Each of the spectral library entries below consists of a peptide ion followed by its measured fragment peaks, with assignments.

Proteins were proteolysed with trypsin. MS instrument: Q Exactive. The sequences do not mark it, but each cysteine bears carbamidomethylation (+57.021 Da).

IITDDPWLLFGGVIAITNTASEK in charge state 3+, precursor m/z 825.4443
171.149 10
185.164 8 int(VI-28)
199.180 13 a2
202.423 5
213.160 6 int(VI)
215.139 6 int(IT)
227.175 8 b2
233.165 5
269.122 8
282.182 10
363.188 15 y3
374.095 5
374.794 6
385.090 40
434.225 7 y4
461.599 6
461.641 6
581.467 7
609.973 7
649.315 11 y6
682.977 6
750.364 32 y7
776.847 11
841.406 31 b7
863.444 30 y8
934.485 65 y9
954.491 22 b8
956.602 8
997.566 8
1047.565 39 y10
1067.571 24 b9
1214.647 10 b10
1284.684 11
1540.376 100
1745.800 11
2047.824 14
2268.849 16
2279.695 13
2420.064 16
Confidence: 0.99